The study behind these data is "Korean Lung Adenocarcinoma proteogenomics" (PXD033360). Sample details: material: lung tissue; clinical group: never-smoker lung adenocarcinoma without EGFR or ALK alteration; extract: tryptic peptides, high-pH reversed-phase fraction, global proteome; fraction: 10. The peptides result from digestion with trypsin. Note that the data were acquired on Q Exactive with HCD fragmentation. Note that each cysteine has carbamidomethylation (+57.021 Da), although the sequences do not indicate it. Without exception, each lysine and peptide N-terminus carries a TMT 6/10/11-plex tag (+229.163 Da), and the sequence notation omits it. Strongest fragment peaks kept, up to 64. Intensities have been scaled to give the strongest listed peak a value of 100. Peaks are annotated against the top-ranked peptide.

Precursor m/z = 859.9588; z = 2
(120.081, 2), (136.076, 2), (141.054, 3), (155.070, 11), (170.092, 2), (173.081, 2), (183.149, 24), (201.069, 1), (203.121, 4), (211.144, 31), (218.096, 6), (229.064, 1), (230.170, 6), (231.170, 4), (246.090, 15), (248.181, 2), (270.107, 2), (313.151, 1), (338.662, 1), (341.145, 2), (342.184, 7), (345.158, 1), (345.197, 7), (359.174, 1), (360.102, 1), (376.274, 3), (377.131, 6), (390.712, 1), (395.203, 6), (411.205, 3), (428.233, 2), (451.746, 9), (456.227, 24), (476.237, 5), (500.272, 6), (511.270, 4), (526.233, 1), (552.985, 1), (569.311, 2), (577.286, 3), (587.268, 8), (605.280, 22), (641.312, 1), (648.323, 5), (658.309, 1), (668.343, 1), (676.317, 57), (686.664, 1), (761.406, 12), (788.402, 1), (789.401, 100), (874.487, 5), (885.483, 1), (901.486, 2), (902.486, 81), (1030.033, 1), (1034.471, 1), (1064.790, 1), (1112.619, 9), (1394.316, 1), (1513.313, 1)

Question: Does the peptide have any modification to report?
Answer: No.

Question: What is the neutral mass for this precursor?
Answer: Subtract 1.00728 from the m/z and multiply the result by 2: 1717.903 Da.

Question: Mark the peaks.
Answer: 231.170 y2 | 345.197 b1 | 476.237 b2 | 605.280 b3 | 676.317 b4 | 789.401 b5 | 902.486 b6 | 1112.619 b8 | 587.268 b3-H2O | 658.309 b4-H2O | 577.286 a3 | 648.323 a4 | 761.406 a5 | 874.487 a6 | 183.149 internal LP-CO | 211.144 internal LP | 218.096 internal MN-CO | 246.090 internal MN | 342.184 internal PLM | 345.158 internal NMV | 359.174 internal LMN | 377.131 internal MNM | 456.227 internal PLMN | 230.170 cleaved tag

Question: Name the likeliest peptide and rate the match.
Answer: DMEALLPLMNMVI [firm]

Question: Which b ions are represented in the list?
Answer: b1, b2, b3, b4, b5, b6 and b8.

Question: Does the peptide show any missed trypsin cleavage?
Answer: None were missed.

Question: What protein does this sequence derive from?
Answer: PAT complex subunit CCDC47 (CCDC47, Q96A33), residues 375 to 387.